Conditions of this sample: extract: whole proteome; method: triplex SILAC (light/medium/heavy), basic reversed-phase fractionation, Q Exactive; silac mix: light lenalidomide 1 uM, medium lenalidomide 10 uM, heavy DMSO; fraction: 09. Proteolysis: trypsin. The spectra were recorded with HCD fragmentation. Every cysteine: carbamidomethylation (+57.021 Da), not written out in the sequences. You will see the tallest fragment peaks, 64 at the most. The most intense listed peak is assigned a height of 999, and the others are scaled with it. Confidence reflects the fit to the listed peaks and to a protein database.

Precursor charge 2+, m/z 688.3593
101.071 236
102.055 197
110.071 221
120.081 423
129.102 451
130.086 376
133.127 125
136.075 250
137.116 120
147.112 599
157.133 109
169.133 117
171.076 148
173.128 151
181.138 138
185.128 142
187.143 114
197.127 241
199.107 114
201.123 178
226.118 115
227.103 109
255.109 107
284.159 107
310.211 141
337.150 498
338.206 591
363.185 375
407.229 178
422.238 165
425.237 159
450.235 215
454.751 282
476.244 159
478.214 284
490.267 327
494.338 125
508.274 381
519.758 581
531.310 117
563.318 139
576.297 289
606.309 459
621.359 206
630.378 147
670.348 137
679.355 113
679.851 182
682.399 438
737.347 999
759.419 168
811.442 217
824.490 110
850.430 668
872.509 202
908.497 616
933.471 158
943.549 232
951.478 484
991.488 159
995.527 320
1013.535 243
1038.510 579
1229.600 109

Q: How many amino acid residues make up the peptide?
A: 12 residues.

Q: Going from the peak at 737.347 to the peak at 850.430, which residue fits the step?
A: The residue matching the gap of 113.083 is leucine or isoleucine (L/I), residue mass 113.084.

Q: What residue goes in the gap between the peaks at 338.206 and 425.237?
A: The distance between the peaks is 87.031, which fits the residue mass of serine (S), 87.032.

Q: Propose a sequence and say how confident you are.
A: (-17.03)-QLLSTIMKDSEK
ID confidence: secure

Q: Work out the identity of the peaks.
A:
- 147.112: y(1)
- 363.185: y(3)
- 478.214: y(4)
- 606.309: y(5)
- 737.347: y(6)
- 850.430: y(7)
- 951.478: y(8)
- 476.244: y(8)^2+
- 1038.510: y(9)
- 519.758: y(9)^2+
- 576.297: y(10)^2+
- 338.206: b(3)
- 425.237: b(4)
- 1013.535: b(9)
- 1229.600: b(11)
- 129.102: y(1)-18
- 130.086: y(1)-17
- 933.471: y(8)-18
- 407.229: b(4)-18
- 508.274: b(5)-18
- 621.359: b(6)-18
- 995.527: b(9)-18
- 197.127: a(2)
- 310.211: a(3)
- 679.355: precursor-18^2+
- 679.851: precursor-17^2+
- 173.128: int. LS-28
- 201.123: int. LS
- 101.071: imm Q
- 102.055: imm E

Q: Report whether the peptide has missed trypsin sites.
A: 1; cleavage was missed after K8.

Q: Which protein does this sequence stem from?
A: Nucleolar protein 11 (NOL11, Q9H8H0), residues 400 to 411.

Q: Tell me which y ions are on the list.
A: y1, y3, y4, y5, y6, y7, y8, y9 and y10.